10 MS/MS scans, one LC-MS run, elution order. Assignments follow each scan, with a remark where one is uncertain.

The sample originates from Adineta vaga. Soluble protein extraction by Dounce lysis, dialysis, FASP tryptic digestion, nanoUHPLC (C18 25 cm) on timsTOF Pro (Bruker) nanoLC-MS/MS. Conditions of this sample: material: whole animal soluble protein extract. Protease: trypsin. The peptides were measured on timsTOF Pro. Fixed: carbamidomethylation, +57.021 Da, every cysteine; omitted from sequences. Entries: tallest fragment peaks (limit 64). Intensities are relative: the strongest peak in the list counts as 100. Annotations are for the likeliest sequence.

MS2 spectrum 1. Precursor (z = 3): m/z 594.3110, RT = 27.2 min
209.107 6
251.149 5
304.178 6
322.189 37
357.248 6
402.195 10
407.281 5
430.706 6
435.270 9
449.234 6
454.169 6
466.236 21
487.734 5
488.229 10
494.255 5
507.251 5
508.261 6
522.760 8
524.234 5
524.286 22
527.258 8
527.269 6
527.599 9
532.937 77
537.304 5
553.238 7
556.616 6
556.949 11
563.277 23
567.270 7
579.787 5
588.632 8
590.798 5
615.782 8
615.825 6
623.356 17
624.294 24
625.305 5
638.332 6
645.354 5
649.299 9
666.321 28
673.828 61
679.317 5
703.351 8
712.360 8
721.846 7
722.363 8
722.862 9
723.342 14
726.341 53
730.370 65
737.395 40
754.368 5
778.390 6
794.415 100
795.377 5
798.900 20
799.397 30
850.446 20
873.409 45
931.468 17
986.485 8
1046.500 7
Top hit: no peptide assigned

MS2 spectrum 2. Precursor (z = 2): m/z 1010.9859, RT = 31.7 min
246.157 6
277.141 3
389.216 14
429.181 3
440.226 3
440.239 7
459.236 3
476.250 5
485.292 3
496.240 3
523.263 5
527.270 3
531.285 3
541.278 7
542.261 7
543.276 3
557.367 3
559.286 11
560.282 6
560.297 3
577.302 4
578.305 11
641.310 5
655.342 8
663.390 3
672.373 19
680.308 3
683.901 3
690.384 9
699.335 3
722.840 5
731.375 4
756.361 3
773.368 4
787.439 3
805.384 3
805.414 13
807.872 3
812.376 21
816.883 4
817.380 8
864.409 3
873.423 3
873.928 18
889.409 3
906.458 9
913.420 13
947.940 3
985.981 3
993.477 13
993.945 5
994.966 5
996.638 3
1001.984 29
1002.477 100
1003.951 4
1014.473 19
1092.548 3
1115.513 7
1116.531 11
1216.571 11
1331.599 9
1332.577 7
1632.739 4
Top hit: no reliable match

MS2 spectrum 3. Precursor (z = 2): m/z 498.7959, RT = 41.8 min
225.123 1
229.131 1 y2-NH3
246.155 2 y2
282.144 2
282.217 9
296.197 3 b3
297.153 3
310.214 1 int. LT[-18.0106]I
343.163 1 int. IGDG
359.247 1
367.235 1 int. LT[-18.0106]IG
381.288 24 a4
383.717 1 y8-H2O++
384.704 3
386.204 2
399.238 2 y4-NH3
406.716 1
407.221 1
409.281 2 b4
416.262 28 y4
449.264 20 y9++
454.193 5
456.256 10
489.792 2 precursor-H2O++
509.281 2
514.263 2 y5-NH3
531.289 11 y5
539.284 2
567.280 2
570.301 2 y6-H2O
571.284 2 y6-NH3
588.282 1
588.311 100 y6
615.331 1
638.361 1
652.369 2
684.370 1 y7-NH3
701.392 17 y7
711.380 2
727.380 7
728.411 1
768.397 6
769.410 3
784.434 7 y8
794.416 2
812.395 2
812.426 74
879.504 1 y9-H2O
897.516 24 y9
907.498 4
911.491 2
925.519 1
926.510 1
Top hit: VLT[-18.0106]IGDGIAR
Chance of being right: 0.90
Could also be: none close
Chemical formula: C44H77N13O13; Calculated monoisotopic mass: 995.5764 Da; Cleavages seen: 7 of 9

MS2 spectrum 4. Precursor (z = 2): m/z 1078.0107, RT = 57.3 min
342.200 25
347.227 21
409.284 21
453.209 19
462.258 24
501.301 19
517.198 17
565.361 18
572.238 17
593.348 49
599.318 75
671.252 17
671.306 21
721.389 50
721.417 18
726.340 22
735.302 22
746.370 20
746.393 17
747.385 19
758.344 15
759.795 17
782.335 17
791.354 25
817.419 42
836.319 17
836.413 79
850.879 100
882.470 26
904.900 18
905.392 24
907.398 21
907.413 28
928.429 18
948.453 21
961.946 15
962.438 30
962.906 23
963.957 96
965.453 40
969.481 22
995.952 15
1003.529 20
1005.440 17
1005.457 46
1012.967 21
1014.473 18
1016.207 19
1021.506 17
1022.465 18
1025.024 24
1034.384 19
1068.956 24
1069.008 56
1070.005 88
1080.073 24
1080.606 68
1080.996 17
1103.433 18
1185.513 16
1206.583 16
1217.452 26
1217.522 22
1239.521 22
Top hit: unidentified

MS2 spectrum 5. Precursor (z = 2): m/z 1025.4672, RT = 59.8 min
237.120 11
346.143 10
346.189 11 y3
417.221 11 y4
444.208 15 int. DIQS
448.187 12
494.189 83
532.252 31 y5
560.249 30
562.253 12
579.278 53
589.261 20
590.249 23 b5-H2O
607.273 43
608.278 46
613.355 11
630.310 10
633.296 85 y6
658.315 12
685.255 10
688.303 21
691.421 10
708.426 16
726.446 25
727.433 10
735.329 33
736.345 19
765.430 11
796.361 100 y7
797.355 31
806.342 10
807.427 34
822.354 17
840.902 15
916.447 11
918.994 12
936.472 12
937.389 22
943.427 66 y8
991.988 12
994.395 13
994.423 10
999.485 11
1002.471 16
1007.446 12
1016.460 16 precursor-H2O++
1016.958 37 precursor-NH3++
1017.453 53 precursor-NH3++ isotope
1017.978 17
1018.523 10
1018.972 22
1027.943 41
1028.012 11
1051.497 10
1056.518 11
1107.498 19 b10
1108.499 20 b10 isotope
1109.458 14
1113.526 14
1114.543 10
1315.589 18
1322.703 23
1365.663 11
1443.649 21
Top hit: YDTDIQSGAK[+27.9949]FYTDANGR
Chance of being right: 0.30
Could also be: YDTDIQS[+27.9949]GAKFYTDANGR (prob. 0.05)

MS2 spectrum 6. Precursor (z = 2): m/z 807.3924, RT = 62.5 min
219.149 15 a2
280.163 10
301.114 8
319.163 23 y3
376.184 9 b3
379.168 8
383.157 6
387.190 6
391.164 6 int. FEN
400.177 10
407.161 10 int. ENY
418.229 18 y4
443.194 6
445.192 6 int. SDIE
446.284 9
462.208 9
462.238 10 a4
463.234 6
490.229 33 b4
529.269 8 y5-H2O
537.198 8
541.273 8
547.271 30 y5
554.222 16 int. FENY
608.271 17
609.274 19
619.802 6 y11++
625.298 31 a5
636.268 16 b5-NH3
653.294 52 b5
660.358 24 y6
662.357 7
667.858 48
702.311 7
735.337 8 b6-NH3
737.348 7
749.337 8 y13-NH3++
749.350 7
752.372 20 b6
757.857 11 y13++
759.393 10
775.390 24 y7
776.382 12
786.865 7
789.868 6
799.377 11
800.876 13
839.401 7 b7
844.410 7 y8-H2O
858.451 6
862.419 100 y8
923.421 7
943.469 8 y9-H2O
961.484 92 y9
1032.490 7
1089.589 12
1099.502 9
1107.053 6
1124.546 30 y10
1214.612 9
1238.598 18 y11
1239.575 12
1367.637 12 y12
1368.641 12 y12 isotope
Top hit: VFENYVSDIEVDGK
Chance of being right: 0.99
Could also be: none close
Chemical formula: C72H108N16O26; Calculated monoisotopic mass: 1612.7621 Da; Cleavages seen: 11 of 13

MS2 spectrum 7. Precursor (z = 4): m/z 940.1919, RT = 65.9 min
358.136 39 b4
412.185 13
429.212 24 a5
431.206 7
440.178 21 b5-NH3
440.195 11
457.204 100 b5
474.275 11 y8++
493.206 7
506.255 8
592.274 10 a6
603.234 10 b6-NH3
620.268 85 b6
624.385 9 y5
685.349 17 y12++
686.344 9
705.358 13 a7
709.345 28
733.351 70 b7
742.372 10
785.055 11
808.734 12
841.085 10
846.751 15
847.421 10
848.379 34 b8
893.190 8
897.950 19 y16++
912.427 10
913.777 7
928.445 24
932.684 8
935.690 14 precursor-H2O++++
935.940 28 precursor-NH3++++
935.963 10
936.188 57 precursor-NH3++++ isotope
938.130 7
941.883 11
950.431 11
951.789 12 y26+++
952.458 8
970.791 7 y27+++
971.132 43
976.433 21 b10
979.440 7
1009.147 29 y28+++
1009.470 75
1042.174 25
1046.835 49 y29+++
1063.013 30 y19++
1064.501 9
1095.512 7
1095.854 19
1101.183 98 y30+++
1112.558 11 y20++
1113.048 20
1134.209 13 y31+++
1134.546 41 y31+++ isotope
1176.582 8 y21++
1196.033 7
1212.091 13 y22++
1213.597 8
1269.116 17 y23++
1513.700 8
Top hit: N[+0.9840]GGQVYLDGANMNAQVGLCRPGDYGSDVSHLNLHK
Chance of being right: 0.85
Could also be: none close
Chemical formula: C158H245N49O54S2; Calculated monoisotopic mass: 3756.7373 Da; Cleavages seen: 16 of 34

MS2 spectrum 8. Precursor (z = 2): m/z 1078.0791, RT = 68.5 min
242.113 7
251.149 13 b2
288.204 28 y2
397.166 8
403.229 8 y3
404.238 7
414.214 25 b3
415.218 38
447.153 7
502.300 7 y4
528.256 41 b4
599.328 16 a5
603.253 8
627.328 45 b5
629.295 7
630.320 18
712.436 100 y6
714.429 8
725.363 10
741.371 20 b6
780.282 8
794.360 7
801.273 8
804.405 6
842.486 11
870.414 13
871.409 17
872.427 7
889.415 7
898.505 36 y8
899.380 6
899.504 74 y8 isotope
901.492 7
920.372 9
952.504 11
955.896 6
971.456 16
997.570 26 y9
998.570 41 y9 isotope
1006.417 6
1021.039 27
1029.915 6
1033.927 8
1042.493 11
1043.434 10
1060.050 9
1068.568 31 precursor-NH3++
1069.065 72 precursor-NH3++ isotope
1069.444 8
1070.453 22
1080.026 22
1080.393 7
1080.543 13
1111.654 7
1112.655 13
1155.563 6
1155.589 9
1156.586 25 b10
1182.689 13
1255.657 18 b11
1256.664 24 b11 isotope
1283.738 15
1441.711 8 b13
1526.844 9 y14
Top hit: LHYNVNDTAKVGEPLVDIR selected as M+2
Chance of being right: 0.99
Could also be: none close
Chemical formula: C95H153N27O30; Calculated monoisotopic mass: 2152.1277 Da; Cleavages seen: 11 of 18

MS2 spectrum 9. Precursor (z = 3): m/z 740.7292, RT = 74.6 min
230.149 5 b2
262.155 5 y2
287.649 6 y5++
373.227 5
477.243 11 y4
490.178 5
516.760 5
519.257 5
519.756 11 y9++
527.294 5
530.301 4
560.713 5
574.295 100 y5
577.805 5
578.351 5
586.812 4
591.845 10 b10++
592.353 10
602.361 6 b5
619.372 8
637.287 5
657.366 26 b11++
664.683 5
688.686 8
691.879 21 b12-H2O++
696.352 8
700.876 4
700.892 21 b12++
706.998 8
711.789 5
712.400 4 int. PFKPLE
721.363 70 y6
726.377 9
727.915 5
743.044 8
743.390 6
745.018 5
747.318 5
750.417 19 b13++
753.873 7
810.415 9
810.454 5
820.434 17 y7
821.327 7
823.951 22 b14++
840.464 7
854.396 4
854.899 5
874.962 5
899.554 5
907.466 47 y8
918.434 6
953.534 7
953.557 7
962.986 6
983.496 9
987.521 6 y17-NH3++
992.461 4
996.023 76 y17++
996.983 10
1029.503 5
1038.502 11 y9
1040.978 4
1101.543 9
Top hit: TKPFKPLEQLMSVFPSQSR
Chance of being right: 0.90
Could also be: none close
Chemical formula: C101H162N26O28S; Calculated monoisotopic mass: 2219.1773 Da; Cleavages seen: 9 of 18

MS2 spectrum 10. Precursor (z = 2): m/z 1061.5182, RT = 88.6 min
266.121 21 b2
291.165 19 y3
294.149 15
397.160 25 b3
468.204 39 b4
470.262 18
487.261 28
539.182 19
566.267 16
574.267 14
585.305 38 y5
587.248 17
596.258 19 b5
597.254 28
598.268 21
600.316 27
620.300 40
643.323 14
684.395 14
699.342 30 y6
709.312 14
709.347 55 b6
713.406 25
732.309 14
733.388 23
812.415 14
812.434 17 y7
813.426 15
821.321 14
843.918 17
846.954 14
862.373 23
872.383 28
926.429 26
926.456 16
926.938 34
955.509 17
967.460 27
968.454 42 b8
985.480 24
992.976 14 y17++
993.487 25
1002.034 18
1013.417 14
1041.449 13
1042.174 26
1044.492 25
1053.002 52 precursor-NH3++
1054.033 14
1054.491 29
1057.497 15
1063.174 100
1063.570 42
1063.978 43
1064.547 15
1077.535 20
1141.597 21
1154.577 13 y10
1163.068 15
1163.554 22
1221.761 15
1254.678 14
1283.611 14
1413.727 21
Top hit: HQMAQLCVDNLLNFFSGK
Chance of being right: 0.99
Could also be: none close
Chemical formula: C93H144N26O27S2; Calculated monoisotopic mass: 2121.0136 Da; Cleavages seen: 11 of 17